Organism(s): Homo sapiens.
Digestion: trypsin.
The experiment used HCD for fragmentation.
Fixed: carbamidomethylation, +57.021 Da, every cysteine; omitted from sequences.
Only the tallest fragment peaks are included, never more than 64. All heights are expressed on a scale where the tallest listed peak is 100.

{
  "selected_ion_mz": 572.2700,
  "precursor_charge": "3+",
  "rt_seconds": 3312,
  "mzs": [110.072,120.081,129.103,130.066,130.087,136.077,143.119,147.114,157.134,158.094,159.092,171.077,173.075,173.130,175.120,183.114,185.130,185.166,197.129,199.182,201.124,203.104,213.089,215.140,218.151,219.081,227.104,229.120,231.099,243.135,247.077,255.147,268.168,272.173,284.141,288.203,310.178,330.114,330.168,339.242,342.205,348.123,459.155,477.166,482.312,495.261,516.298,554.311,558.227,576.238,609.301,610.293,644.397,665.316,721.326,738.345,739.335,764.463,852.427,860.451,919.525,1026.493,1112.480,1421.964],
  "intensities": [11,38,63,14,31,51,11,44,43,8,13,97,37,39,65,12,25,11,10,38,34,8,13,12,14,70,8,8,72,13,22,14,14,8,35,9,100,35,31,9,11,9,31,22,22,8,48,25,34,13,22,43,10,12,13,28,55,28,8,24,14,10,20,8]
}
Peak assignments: [(129.103, "y1-H2O"), (130.087, "y1-NH3"), (136.077, "imm Y"), (147.114, "y1"), (219.081, "a2"), (247.077, "b2"), (310.178, "y2"), (330.114, "b3-H2O"), (330.168, "internal TEV"), (342.205, "internal EVI"), (348.123, "b3"), (459.155, "b4-H2O"), (477.166, "b4"), (495.261, "y4"), (558.227, "b5-H2O"), (576.238, "b5"), (610.293, "y5"), (721.326, "y6-H2O"), (739.335, "y6"), (852.427, "y7"), (1026.493, "y9")]
First choice: DMTEVISSLEN(+0.98)ANYK 85%; DMTEVISSLENAN(+0.98)YK 15%
Same sequence; the site is what is uncertain.
Share of listed intensity explained: 41% | Protein match: Complement C2 (C2, P06681) | Protein's organism: Homo sapiens